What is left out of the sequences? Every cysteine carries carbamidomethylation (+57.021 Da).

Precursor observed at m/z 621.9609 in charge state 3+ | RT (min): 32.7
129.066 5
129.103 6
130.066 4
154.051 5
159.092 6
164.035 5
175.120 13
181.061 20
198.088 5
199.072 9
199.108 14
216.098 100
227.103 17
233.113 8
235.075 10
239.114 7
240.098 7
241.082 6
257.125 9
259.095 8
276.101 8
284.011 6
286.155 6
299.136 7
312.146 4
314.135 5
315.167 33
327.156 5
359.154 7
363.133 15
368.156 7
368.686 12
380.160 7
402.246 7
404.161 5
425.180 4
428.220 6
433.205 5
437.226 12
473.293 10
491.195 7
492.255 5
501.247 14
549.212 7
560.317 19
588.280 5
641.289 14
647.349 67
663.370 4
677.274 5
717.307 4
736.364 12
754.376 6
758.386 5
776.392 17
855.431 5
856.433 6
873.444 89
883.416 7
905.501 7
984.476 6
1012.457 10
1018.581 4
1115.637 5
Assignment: SQVWSM[Oxidation]QQPESSANIR
Confidence: very strong
Modified residues: oxidation on M6
Elemental formula: C77H122N24O28S
Monoisotopic mass: 1862.8581 Da
Precursor mass error: +1.5 ppm
Cleavages seen: 10 of 15
Protein match: Fc receptor-like protein 2 (FCRL2, Q96LA5)
Organism: Homo sapiens
Observed mass: 1862.861 Da
Residues whose order the peaks leave open: S1-Q2, M6-Q8, S12-A13, N14-I15
Peak annotations: b2 216.098, y8 873.444, y6 647.349, b3 315.167, y5 560.317, int(PE) 227.103, y7 776.392, int(SM[Oxidation]Q) 363.133, b4 501.247, int(PE-CO) 199.108, y1 175.120, y8²⁺ 437.226, int(SM[Oxidation]) 235.075, b2-NH3 199.072, int(QQ) 257.125, int(M[Oxidation]Q) 276.101, int(SM[Oxidation]QQ) 491.195, y3 402.246, int(WSM[Oxidation]Q) 549.212, immonium W 159.092, y9-NH3 984.476, int(VW) 286.155, y8-H2O²⁺ 428.220, y9-H2O²⁺ 492.255, int(M[Oxidation]QQ) 404.161, y7-H2O 758.386, b5 588.280, int(PES) 314.135, y8-H2O 855.431, b2-H2O 198.088, b6-H2O 717.307

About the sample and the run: The biological source of the sample is Homo sapiens. MS2 fragmentation method: HCD.